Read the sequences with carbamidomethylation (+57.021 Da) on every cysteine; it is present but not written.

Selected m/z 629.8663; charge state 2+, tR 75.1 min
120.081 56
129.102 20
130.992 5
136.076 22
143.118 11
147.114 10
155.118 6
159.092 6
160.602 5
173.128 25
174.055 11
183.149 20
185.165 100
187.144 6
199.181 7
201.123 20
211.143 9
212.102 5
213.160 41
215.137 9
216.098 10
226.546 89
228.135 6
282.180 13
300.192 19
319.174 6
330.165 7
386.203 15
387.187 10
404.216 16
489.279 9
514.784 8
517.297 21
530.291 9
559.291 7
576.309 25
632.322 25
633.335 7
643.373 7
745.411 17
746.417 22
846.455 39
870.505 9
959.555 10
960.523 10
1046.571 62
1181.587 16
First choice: VLSLTLDIQEK, almost certain
Formula: C56H99N13O19; Calculated mass: 1257.7180 Da; Mass error: +0.0 ppm; Intensity explained: 56%; Backbone bonds with an ion: 8 of 10; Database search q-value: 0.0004; Protein match: SLH domain-containing protein (CBS1_02230, A0ABX5QR12); Stretches of unproven order: V1-L2, Q9-E10
Annotated peaks: y1-H2O at 129.102; y1 at 147.114; int. LS-CO at 173.128; a2 at 185.165; int. LT-CO at 187.144; int. LS at 201.123; b2 at 213.160; int. LT at 215.137; b3-H2O at 282.180; b3 at 300.192; int. TLD at 330.165; y3-H2O at 386.203; y3-NH3 at 387.187; y3 at 404.216; y9-H2O^2 at 514.784; y4 at 517.297; y5 at 632.322; y6 at 745.411; y7 at 846.455; y8 at 959.555; y9 at 1046.571

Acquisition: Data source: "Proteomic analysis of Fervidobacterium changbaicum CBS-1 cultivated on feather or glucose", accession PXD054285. Biological source: Fervidobacterium changbaicum. Enzymatic digestion was performed using trypsin. The data come from Orbitrap Exploris 480.